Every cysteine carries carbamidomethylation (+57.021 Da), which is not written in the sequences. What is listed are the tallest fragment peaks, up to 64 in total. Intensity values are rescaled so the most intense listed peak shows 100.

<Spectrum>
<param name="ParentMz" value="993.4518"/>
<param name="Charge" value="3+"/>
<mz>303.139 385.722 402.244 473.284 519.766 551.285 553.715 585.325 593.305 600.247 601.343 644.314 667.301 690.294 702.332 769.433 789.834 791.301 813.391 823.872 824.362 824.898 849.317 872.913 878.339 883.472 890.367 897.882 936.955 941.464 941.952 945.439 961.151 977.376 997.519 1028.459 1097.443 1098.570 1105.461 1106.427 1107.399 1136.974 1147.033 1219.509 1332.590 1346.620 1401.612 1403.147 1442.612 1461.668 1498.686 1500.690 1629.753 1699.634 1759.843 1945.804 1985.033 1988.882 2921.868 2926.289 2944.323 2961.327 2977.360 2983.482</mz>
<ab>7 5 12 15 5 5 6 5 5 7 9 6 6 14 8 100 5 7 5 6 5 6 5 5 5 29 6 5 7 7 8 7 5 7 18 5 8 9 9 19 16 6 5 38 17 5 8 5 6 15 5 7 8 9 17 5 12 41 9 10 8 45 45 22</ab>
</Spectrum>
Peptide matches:
1. GQCEK(hib)CQEILSVDCSTNNPAQANLR	65%
Observed mass: 2977.334 Da
Fragment matches:
y3: 402.244
y4: 473.284
y5: 601.343
y7: 769.433
y8: 883.472
y9: 997.519
y10: 1098.570
y11++: 593.305
y15++: 823.872
y16: 1759.843
y17++: 936.955
b6: 849.317
b7: 977.376
b8: 1106.427
b8++: 553.715
b9: 1219.509
b10: 1332.590
b18++: 1105.461
y15-NH3: 1629.753
b11-H2O: 1401.612
b12-H2O: 1500.690

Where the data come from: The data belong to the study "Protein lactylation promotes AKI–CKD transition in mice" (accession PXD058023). Source species: Mus musculus. Kidney tissue ground in liquid nitrogen and lysed in 8 M urea with deacetylase inhibitors (NAM, TSA). Proteins reduced with DTT, alkylated with iodoacetamide and digested with trypsin. Lactyl-lysine peptides enriched, analysed by LC-MS/MS on a timsTOF Pro. The sample: material: kidney. The digest was prepared with trypsin. MS/MS acquired on timsTOF Pro. The peak lists were processed by MaxQuant, which moves fragments of known charge to their 1+ m/z.